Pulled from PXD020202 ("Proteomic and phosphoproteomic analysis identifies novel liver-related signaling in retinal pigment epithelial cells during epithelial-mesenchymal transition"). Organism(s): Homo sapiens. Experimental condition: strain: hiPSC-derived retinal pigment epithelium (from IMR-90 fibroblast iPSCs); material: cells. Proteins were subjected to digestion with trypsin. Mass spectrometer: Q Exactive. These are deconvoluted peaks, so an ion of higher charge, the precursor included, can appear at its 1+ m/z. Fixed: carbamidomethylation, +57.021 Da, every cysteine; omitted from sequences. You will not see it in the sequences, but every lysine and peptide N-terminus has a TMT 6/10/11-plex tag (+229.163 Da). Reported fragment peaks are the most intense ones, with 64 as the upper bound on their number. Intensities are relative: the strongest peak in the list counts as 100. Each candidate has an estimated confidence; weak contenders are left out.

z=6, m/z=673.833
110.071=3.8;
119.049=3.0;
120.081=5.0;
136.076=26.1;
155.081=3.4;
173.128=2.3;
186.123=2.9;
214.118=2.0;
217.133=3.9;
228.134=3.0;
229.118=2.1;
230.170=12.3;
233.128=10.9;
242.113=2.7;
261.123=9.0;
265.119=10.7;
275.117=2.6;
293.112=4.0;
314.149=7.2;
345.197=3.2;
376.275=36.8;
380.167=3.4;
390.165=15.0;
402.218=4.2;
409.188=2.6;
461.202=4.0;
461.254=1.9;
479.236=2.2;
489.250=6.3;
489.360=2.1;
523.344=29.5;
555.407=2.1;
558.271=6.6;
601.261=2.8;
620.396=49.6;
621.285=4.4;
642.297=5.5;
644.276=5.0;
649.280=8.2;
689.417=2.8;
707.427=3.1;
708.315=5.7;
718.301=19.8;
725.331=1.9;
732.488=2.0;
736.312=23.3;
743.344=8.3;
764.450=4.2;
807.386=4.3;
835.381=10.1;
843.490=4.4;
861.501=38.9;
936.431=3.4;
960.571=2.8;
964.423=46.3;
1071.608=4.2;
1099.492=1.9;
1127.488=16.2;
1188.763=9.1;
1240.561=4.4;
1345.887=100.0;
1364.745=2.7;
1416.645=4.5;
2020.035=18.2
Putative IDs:
- DGSCSVEYIPYEAGTYSLNVTYGGHQVPGSPFK | 0.99
Mods: only the fixed ones | Molecular formula: C176[13C]8H271N41[15N]2O57S | Calculated mass: 4036.9559 Da | Matched intensity: 70% | Cleavages seen: 16 of 32 | Protein: Filamin-A (FLNA, P21333) | Taxon: Homo sapiens | Order taken from the database: P10-Q26
Labelled peaks:
110.071=3.8 (imm(H));
119.049=3.0 (?);
120.081=5.0 (imm(F));
136.076=26.1 (imm(Y));
155.081=3.4 (PG internal);
173.128=2.3 (?);
186.123=2.9 (NV-CO internal);
214.118=2.0 (NV internal);
217.133=3.9 (?);
228.134=3.0 (LN internal);
229.118=2.1 (VE internal);
230.170=12.3 (whole tag);
233.128=10.9 (PY-CO internal);
242.113=2.7 (PGS internal);
261.123=9.0 (PY internal);
265.119=10.7 (TY internal);
275.117=2.6 (?);
293.112=4.0 (EY internal);
314.149=7.2 (?);
345.197=3.2 (b1);
376.275=36.8 (y1);
380.167=3.4 (GGHQ internal);
390.165=15.0 (PYE internal);
402.218=4.2 (b2);
409.188=2.6 (?);
461.202=4.0 (PYEA internal);
461.254=1.9 (a3);
479.236=2.2 (?);
489.250=6.3 (b3);
489.360=2.1 (?);
523.344=29.5 (y2);
555.407=2.1 (?);
558.271=6.6 (?);
601.261=2.8 (?);
620.396=49.6 (y3);
621.285=4.4 (a4);
642.297=5.5 (?);
644.276=5.0 (?);
649.280=8.2 (b4);
689.417=2.8 (y4-H2O);
707.427=3.1 (y4);
708.315=5.7 (a5);
718.301=19.8 (b5-H2O);
725.331=1.9 (?);
732.488=2.0 (?);
736.312=23.3 (b5);
743.344=8.3 (?);
764.450=4.2 (y5);
807.386=4.3 (a6);
835.381=10.1 (b6);
843.490=4.4 (y6-H2O);
861.501=38.9 (y6);
936.431=3.4 (a7);
960.571=2.8 (y7);
964.423=46.3 (b7);
1071.608=4.2 (y8-NH3);
1099.492=1.9 (a8);
1127.488=16.2 (b8);
1188.763=9.1 (?);
1240.561=4.4 (b9);
1345.887=100.0 (?);
1364.745=2.7 (?);
1416.645=4.5 (?);
2020.035=18.2 (?)